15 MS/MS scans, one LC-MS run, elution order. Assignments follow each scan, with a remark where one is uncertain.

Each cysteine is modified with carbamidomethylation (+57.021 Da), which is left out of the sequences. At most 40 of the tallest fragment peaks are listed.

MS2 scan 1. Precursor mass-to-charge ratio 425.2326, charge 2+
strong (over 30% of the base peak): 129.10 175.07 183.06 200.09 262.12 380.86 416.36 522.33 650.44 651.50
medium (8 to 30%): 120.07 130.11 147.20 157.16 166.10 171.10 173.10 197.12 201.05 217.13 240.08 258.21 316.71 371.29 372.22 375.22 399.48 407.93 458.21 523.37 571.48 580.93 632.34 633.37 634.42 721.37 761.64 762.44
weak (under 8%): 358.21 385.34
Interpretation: AQQFLSR [0.95]
Modifications: none; Chemical formula: C37H60N12O11; Precursor error: +0.2 ppm; Observed mass: 848.451 Da; Residues whose order the peaks leave open: A1-Q2
Fragment assignments:
- 120.07: F immonium
- 157.16: y1-H2O
- 175.07: y1
- 183.06: b2-NH3
- 200.09: b2
- 262.12: y2
- 358.21: y3-NH3
- 375.22: y3
- 416.36: precursor-H2O^2+
- 458.21: b4-NH3
- 522.33: y4
- 523.37: y4 iso1
- 632.34: y5-H2O
- 633.37: y5-NH3
- 650.44: y5
- 651.50: y5 iso1

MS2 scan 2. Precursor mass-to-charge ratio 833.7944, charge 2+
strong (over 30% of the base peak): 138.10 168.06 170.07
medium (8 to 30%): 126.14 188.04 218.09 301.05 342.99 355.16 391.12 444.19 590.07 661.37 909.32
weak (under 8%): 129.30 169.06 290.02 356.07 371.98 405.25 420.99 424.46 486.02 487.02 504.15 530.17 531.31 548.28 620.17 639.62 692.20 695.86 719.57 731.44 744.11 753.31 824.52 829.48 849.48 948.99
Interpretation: no confident match
Observed mass: 1665.574 Da

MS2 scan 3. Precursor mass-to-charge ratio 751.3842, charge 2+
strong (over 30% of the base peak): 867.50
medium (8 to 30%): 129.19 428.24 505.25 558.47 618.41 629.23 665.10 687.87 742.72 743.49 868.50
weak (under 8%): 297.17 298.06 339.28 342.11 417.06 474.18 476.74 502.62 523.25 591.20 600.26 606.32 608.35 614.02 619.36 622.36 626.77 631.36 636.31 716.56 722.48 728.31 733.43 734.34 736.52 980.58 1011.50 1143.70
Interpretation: not identified
Observed mass: 1500.754 Da

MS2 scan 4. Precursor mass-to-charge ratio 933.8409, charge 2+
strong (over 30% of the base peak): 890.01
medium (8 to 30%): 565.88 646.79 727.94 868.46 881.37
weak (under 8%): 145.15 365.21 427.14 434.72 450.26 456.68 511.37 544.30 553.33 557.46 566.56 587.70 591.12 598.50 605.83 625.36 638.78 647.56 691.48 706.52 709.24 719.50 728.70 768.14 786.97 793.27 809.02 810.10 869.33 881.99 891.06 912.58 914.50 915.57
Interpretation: no confident match
Observed mass: 1865.667 Da

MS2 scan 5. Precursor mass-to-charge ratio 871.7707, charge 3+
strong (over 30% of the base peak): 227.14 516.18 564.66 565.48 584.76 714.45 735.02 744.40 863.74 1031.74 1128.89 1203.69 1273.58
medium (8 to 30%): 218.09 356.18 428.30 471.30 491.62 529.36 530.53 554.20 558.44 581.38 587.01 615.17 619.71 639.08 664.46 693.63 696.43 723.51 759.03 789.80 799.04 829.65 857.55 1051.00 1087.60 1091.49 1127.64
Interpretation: no confident match
Observed mass: 2612.290 Da

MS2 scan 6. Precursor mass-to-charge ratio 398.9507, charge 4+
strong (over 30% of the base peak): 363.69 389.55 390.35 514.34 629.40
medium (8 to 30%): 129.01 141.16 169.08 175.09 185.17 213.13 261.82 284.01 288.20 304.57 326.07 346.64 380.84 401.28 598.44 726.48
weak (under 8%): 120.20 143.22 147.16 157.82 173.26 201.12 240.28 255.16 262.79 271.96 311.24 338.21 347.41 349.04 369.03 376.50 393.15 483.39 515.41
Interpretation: unidentified
Observed mass: 1591.774 Da

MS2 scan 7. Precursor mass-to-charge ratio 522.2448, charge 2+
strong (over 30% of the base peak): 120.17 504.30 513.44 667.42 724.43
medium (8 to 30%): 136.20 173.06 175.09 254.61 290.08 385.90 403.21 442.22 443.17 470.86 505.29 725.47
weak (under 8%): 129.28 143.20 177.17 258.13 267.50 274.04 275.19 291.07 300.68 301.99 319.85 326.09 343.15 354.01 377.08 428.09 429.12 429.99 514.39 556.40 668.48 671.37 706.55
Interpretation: unknown
Observed mass: 1042.475 Da

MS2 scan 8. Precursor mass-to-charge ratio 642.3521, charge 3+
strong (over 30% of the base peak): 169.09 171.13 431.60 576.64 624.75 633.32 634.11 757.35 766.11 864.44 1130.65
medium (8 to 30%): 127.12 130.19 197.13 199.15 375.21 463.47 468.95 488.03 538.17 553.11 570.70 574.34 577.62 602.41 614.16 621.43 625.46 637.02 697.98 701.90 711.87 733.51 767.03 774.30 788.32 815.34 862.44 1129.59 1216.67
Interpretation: VVPVQGEEILSAEEAAKR [0.98]
Modifications: none; Chemical formula: C83H141N23O29; Precursor error: +4.1 ppm; Observed mass: 1924.034 Da; Residues whose order the peaks leave open: G6-E7, E8-I9, A12-E13, E14-R18
Fragment assignments:
- 171.13: a2
- 199.15: b2
- 431.60: y8^2+
- 488.03: y9^2+
- 574.34: y5
- 576.64: b11^2+ or y16^3+
- 701.90: y13^2+
- 766.11: y14^2+
- 774.30: y7
- 815.34: y15^2+
- 864.44: y16^2+
- 1216.67: y11

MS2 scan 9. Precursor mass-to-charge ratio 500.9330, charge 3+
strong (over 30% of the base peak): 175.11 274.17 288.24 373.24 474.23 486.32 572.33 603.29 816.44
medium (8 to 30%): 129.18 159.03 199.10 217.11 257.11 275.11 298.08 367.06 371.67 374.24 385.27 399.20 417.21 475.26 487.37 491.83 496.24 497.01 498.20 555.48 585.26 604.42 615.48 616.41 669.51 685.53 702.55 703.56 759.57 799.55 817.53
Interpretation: MLQQAIGGVEGEIR [0.99]
Modifications: none; Chemical formula: C63H109N19O21S; Precursor error: +0.4 ppm; Observed mass: 1499.777 Da; Residues whose order the peaks leave open: M1-Q3, Q4-A5
Fragment assignments:
- 175.11: y1
- 217.11: a2
- 288.24: y2
- 373.24: b3
- 417.21: y3
- 474.23: y4
- 475.26: y4 iso1
- 491.83: y10-H2O^2+
- 572.33: b5
- 603.29: y5
- 604.42: y5 iso1
- 685.53: y13^2+ or b6
- 702.55: y6
- 759.57: y7
- 816.44: y8
- 817.53: y8 iso1

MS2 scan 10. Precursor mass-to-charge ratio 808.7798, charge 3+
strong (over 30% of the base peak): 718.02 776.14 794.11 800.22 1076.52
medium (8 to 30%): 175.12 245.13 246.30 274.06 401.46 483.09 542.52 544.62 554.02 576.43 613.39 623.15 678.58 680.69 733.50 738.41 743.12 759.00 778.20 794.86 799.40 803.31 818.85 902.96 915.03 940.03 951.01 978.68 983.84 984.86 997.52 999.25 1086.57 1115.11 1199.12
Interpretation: no reliable match
Observed mass: 2423.318 Da

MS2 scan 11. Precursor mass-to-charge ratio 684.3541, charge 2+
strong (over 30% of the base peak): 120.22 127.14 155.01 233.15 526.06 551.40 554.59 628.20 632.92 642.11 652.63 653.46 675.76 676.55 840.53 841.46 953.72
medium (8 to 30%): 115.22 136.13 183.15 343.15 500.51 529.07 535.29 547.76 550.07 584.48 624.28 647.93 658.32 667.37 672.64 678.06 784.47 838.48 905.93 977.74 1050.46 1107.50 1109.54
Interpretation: LFGPLGMTSTSTR [0.95]
Modifications: none; Chemical formula: C59H98N16O19S; Precursor error: +1.6 ppm; Observed mass: 1366.694 Da; Residues whose order the peaks leave open: G6-M7, S9-R13
Fragment assignments:
- 120.22: F immonium
- 233.15: a2
- 500.51: a5
- 526.06: y10^2+
- 551.40: y5
- 554.59: y11^2+
- 628.20: y12^2+
- 652.63: y6
- 675.76: precursor-H2O^2+
- 840.53: y8
- 841.46: y8 iso1
- 953.72: y9
- 977.74: a10
- 1050.46: y10
- 1107.50: y11

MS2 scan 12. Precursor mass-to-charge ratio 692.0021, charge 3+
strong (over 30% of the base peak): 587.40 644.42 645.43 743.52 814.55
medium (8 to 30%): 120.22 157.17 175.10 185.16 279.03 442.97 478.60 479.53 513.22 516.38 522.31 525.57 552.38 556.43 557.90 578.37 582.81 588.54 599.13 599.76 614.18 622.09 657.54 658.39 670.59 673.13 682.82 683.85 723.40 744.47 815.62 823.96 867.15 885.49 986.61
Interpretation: unknown
Observed mass: 2072.984 Da

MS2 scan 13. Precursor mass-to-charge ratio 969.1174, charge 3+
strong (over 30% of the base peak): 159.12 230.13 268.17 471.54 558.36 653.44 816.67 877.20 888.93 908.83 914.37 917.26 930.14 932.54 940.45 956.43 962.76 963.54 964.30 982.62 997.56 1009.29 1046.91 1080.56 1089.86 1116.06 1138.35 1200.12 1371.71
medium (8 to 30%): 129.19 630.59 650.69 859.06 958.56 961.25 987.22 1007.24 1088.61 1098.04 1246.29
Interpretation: unassigned
Observed mass: 2904.330 Da

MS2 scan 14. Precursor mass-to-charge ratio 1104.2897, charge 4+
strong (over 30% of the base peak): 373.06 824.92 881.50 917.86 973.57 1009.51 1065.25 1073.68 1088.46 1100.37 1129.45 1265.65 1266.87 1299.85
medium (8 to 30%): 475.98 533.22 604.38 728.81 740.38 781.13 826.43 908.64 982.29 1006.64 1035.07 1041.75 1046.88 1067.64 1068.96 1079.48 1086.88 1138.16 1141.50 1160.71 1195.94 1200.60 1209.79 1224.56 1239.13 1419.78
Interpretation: AAETFVTQDVFKGQVTAAEFQEALANSPYTLEMSADHIQR [0.60]
Observed mass: 4413.130 Da
Fragment assignments:
- 373.06: b4
- 781.13: y13^2+
- 826.43: y7
- 881.50: y15^2+
- 973.57: y17^2+
- 1073.68: y19^2+
- 1209.79: b11

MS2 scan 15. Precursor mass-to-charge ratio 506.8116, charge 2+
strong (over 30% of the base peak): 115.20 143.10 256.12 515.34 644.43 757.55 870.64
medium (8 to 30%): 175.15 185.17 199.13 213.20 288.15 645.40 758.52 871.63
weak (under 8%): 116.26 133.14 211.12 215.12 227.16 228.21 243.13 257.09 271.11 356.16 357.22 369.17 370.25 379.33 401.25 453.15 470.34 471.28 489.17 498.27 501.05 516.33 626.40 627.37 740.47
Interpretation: not identified
Observed mass: 1011.609 Da

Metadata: The sample was sourced from Methylorubrum extorquens PA1. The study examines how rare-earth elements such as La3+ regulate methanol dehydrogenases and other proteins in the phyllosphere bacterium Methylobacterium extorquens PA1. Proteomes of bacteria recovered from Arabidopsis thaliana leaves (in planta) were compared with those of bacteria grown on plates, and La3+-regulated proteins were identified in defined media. enzyme=trypsin. Recorded with HCD fragmentation (instrument: Orbitrap Fusion). Fragment tolerance: 0.5 m/z.